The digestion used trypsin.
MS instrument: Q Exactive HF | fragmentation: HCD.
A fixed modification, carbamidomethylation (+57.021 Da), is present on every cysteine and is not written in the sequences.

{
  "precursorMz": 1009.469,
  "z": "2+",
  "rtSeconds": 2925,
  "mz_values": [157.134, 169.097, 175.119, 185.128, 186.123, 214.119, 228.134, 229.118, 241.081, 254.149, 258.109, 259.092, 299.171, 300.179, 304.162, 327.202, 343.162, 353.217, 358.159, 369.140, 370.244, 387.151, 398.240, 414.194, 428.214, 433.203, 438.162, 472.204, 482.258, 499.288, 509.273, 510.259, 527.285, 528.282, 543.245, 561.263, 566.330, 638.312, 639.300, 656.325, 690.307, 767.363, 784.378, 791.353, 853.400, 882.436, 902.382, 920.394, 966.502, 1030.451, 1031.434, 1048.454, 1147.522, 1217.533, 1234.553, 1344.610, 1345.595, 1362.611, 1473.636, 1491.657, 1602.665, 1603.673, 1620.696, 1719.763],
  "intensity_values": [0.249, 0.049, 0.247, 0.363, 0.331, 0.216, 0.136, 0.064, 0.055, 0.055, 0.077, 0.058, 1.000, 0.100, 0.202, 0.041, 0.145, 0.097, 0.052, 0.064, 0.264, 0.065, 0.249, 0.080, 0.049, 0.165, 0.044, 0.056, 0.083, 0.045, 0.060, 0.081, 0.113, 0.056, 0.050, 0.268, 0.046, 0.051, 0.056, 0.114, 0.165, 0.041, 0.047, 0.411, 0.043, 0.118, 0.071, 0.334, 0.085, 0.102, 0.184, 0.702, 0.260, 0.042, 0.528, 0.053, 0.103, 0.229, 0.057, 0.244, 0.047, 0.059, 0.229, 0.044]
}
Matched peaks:
175.119 y1+
304.162 y2+
433.203 y3+
561.263 y4+
690.307 y5+
791.353 y6+
920.394 y7+
1048.454 y8+
1147.522 y9+
1234.553 y10+
1362.611 y11+
1491.657 y12+
1620.696 y13+
1719.763 y14+
185.128 b2+
299.171 b3+
398.240 b4+
527.285 b5+
656.325 b6+
784.378 b7+
902.382 y7-H2O+
1030.451 y8-H2O+
1031.434 y8-NH3+
1217.533 y10-NH3+
1344.610 y11-H2O+
1345.595 y11-NH3+
1473.636 y12-H2O+
1603.673 y13-NH3+
509.273 b5-H2O+
510.259 b5-NH3+
638.312 b6-H2O+
639.300 b6-NH3+
767.363 b7-NH3+
853.400 b8-H2O+
157.134 a2+
370.244 a4+
499.288 a5+
186.123 int. NV-CO
214.119 int. NV
228.134 int. LN
229.118 int. VE
241.081 int. EE-H2O
258.109 int. EQ
259.092 int. EE
327.202 int. LNV
343.162 int. NVE
358.159 int. VEE
369.140 int. EEQ-H2O
387.151 int. EEQ
472.204 int. NVEE
Shortlist:
- ALNVEEQSVQETEQEER | firm
Molecular formula: C81H132N24O36
Explained intensity: 90%
Backbone bonds with an ion: 15 of 16
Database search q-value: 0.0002
Observed mass: 2016.923 Da
Stretches of unproven order: A1-L2